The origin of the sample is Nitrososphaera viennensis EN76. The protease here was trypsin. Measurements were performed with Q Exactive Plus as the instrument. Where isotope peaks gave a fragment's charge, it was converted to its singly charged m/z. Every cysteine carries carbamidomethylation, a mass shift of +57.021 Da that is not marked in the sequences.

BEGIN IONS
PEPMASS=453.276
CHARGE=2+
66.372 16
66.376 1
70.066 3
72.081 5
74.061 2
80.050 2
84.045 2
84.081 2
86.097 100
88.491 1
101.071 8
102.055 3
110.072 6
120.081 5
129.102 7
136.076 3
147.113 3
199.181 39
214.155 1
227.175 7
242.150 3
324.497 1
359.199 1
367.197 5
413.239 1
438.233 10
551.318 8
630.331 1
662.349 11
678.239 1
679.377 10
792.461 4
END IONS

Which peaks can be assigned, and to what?
147.113 [y1+ +K] | 367.197 [y3+ +GY] | 438.233 [y4+ +A] | 551.318 [y5+ +L] | 679.377 [y6+ +Q] | 792.461 [y7+ +L] | 227.175 [b2+ +LL] | 129.102 [y1-H2O+] | 662.349 [y6-NH3+] | 199.181 [a2+] | 214.155 [int. LQ-CO] | 242.150 [int. LQ] | 84.045 [Imm-Q-NH3] | 84.081 [Imm-K-NH3] | 86.097 [Imm-L/I] | 101.071 [Imm-Q] | 136.076 [Imm-Y]

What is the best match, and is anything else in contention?
1. LLQLAGYK - 0.99

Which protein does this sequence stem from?
CTP synthase (pyrG, A0A060HNG8), residues 36 to 43.

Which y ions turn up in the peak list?
y1, y3, y4, y5, y6 and y7.